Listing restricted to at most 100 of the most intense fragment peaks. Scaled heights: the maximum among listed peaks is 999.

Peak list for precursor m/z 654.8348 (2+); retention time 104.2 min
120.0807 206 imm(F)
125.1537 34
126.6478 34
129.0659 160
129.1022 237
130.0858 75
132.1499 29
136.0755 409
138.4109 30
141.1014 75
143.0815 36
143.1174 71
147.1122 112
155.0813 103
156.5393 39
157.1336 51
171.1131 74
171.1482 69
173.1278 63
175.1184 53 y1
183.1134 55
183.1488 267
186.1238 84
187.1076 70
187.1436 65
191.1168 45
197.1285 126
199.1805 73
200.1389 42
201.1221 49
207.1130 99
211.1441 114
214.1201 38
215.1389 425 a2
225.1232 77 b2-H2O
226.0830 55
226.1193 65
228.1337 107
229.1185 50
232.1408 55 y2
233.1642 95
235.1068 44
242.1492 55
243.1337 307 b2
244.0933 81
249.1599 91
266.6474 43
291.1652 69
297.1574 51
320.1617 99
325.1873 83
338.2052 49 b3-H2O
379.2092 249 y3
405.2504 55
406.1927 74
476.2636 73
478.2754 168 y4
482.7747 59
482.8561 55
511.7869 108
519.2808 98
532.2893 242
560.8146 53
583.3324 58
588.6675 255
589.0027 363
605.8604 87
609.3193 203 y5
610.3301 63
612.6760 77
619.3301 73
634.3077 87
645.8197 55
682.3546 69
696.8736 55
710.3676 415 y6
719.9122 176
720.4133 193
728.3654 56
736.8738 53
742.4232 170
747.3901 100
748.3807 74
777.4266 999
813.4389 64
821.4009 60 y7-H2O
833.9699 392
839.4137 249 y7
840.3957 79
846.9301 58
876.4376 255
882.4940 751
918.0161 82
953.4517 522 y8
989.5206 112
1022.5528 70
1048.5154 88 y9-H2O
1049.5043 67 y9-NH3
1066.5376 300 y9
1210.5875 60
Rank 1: EIINETMVFGR (confidence 99%)
PTMs: none
Chemical formula: C57H93N15O18S
Theoretical neutral mass: 1307.6544 Da
Matched intensity: 27%
Cleavages seen: 9 of 10
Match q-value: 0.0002
Observed mass: 1307.655 Da
Order not shown by the fragments: E1-I2

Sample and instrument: Conditions of this sample: material: cell lysate; treatment: vehicle (DMSO); time: 4 h. Proteins were cut into peptides with trypsin. For these measurements the instrument was Orbitrap Fusion.